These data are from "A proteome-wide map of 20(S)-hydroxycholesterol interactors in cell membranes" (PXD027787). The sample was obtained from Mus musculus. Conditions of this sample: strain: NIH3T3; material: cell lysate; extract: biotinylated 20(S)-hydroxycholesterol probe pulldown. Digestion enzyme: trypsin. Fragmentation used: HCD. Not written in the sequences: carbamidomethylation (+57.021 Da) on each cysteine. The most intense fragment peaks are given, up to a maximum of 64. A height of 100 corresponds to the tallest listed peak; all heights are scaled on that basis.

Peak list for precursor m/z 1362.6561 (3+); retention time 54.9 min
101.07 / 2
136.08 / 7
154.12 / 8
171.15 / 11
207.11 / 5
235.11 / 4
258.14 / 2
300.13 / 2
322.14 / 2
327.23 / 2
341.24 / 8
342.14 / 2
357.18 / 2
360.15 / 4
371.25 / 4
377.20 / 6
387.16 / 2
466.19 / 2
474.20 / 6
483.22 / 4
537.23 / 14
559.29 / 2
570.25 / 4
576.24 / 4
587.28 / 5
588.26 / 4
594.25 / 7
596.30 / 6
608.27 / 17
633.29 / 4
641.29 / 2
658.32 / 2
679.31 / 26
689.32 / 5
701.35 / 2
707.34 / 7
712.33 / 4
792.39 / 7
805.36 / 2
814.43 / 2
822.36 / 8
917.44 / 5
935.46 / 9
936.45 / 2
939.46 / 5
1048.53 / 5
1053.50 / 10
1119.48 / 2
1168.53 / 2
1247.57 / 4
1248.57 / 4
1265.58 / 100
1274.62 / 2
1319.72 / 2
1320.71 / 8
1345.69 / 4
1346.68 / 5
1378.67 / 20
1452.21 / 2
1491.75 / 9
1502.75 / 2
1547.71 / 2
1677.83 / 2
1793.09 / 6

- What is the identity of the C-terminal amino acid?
  That is lysine (K).

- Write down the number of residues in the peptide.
  Peptide length = 37 residues.

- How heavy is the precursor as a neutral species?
  4084.946 Da, which is the difference m/z − 1.00728 multiplied by 3.

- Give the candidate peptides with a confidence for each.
  AYSGSQIDILIDQGKDDEFLSNGQLLPDNFIAACTEK - 0.99

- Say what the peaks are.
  [(101.07, "imm(Q)"), (136.08, "imm(Y)"), (207.11, "a2"), (235.11, "b2"), (258.14, "y2-H2O"), (300.13, "internal NGQ"), (322.14, "b3"), (357.18, "internal QID"), (360.15, "internal SGSQ"), (377.20, "y3"), (387.16, "internal SNGQ"), (466.19, "b5"), (474.20, "internal PDNF"), (537.23, "y4"), (576.24, "b6-H2O"), (587.28, "internal PDNFI"), (594.25, "b6"), (608.27, "y5"), (633.29, "y11++"), (658.32, "internal PDNFIA"), (679.31, "y6"), (689.32, "b7-H2O"), (707.34, "b7"), (792.39, "y7"), (822.36, "b8"), (917.44, "b9-H2O"), (939.46, "y8"), (1048.53, "b10"), (1053.50, "y9"), (1168.53, "y10"), (1247.57, "y11-H2O"), (1248.57, "y11-NH3"), (1265.58, "y11"), (1378.67, "y12"), (1491.75, "y13")]

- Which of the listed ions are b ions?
  b2, b3, b5, b6, b7, b8 and b10.

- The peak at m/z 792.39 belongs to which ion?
  The peak at m/z 792.39 is y7: the last 7 residues (IAACTEK), charge 1+.

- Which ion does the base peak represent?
  The annotation at m/z 1265.58 is y11, which stands for the last 11 residues (PDNFIAACTEK), charge 1+.

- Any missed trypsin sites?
  Missed after K15; count 1.